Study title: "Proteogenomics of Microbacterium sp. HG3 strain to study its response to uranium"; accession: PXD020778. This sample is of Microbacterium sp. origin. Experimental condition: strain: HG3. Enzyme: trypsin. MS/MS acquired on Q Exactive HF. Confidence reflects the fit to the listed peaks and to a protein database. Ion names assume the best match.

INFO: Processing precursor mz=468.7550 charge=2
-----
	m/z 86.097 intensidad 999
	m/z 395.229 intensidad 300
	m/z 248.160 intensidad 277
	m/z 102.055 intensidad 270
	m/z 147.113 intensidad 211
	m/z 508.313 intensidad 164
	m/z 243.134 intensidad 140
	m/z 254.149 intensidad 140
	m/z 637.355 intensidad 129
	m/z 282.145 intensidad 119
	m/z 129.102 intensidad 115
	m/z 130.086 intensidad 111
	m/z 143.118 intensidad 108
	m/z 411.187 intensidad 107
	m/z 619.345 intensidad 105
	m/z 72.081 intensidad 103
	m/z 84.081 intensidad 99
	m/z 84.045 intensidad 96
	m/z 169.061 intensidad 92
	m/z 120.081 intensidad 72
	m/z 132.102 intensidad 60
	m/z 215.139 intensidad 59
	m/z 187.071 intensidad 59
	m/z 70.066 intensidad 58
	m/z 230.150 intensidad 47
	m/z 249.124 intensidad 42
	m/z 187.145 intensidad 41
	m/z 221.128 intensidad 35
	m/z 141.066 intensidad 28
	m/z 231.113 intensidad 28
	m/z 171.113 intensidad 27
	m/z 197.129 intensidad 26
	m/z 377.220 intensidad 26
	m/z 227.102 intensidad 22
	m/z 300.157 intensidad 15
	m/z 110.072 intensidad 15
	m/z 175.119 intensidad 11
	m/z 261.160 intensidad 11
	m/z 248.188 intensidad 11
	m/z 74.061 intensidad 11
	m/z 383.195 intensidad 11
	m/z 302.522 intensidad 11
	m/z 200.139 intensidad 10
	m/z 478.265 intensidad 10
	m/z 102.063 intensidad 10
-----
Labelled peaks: {"147.113": "y1 +K", "248.160": "y2 +T", "395.229": "y3 +F", "508.313": "y4 +I", "637.355": "y5 +E", "187.071": "b2 +EG", "300.157": "b3 +L", "129.102": "y1-H2O", "130.086": "y1-NH3", "230.150": "y2-H2O", "377.220": "y3-H2O", "619.345": "y5-H2O", "169.061": "b2-H2O", "282.145": "b3-H2O", "411.187": "b4-H2O", "102.055": "a1", "143.118": "GL-CO internal", "171.113": "GL internal", "215.139": "LE-CO internal", "221.128": "FT-CO internal", "231.113": "FT-H2O internal", "243.134": "LE internal", "249.124": "FT internal", "261.160": "IF internal", "74.061": "imm(T)", "84.045": "imm(E-H2O)", "84.081": "imm(K-NH3)", "86.097": "imm(L/I)", "120.081": "imm(F)"}
ID: EGLEIFTK - very high
PTMs: none
Formula: C43H69N9O14
Calculated mass: 935.4964 Da
Cleavages seen: 6 of 7
Measured neutral mass: 935.495 Da
Residues the ladder does not order: E1-G2